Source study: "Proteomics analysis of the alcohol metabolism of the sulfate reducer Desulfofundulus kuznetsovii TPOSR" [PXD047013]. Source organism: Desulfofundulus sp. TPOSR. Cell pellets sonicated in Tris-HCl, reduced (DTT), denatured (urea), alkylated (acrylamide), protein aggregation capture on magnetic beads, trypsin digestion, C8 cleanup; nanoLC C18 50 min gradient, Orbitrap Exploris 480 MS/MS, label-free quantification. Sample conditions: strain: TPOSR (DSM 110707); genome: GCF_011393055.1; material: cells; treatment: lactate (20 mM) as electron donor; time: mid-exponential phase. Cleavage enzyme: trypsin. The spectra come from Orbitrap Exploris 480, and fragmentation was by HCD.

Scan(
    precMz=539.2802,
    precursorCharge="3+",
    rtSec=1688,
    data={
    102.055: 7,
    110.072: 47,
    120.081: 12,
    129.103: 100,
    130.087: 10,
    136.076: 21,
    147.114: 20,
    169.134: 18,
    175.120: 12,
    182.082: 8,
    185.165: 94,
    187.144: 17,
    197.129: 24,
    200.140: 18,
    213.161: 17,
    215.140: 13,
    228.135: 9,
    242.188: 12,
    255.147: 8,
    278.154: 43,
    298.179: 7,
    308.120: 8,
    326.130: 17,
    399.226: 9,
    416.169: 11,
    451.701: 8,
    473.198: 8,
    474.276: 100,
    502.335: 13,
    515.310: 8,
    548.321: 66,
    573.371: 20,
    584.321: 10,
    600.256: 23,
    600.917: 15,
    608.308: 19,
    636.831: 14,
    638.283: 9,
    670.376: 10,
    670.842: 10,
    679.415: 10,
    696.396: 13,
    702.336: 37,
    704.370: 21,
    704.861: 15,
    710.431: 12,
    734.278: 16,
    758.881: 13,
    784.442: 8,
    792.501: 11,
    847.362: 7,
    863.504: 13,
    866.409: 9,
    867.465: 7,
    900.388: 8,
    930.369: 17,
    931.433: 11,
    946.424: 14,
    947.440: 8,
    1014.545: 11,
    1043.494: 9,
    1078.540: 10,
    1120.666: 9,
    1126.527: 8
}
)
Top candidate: VIGMHFM[+15.9949]NPVPVMK
Certainty: confident, 99%
PTMs: oxidation on M7; Elemental formula: C73H118N18O17S3; Calculated mass: 1614.8084 Da; Explained intensity: 50%; Residues whose order the peaks leave open: G3-M4, F6-M7, P11-V12
Peak annotations: 129.10: y1-H2O, 474.28: y4, 185.17: a2, 110.07: H immonium, 278.15: y2, 702.34: y12++, 147.11: y1, 608.31: y10++, 326.13: int GMH, 213.16: b2, 946.42: b8, 758.88: y13++, 120.08: F immonium, 242.19: a3, 1014.55: y9-CH4SO, 1078.54: y9, 130.09: y1-NH3, 1043.49: b9, 784.44: y7, 473.20: int GMHF